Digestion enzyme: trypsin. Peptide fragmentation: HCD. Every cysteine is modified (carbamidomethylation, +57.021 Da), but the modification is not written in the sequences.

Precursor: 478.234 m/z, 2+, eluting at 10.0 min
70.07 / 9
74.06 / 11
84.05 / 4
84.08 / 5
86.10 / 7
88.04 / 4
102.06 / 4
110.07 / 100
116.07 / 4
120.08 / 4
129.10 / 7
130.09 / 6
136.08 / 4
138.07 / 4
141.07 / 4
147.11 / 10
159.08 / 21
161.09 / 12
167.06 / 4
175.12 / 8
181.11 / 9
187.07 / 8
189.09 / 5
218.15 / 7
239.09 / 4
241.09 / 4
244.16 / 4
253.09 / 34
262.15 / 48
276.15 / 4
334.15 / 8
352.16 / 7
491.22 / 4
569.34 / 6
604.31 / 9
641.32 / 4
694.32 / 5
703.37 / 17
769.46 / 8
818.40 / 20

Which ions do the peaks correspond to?
175.12 → y1 +R
262.15 → y2 +S
491.22 → y4 +ND
604.31 → y5 +L
703.37 → y6 +V
818.40 → y7 +D
253.09 → b2 +HD
352.16 → b3 +V
694.32 → b6 +LND
334.15 → b3-H2O
86.10 → imm L/I
88.04 → imm D
110.07 → imm H

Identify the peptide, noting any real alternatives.
HDVLNDSR, 99%